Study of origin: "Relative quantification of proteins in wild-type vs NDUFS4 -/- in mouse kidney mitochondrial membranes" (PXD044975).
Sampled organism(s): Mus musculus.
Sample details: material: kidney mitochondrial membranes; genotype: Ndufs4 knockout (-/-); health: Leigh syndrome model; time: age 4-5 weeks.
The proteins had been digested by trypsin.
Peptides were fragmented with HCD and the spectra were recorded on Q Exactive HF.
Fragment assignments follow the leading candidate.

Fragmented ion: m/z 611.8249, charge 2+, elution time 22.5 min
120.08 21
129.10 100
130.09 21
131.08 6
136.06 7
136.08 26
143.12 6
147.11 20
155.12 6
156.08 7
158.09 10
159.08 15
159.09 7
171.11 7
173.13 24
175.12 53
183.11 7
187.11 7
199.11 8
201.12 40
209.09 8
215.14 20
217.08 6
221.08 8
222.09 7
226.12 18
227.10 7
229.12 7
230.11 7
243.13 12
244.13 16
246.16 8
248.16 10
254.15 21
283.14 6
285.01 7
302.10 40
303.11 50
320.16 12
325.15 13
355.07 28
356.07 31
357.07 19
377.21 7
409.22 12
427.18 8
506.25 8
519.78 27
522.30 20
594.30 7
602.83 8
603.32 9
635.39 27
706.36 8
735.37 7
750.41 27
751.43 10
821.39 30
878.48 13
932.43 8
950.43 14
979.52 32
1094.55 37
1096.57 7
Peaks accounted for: 175.12 is y1, 1094.55 is y9, 979.52 is y8, 635.39 is y5, 750.41 is y6, 136.08 is immonium Y, 522.30 is y4, 226.12 is b2-H2O, 244.13 is b2, 878.48 is y7, 409.22 is y3, 158.09 is y1-NH3, 603.32 is precursor-NH3 2+, 246.16 is y2, 227.10 is b2-NH3
Proposed peptide: KDTQDILYAR
Posterior probability: 99%
Modifications: none
Elemental formula: C53H87N15O18
Precursor error: -0.1 ppm
Matched intensity: 29%
Cleavages seen: 9 of 9
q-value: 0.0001
Measured neutral mass: 1221.635 Da
Specificity: one end was not made by the enzyme
Order not shown by the fragments: none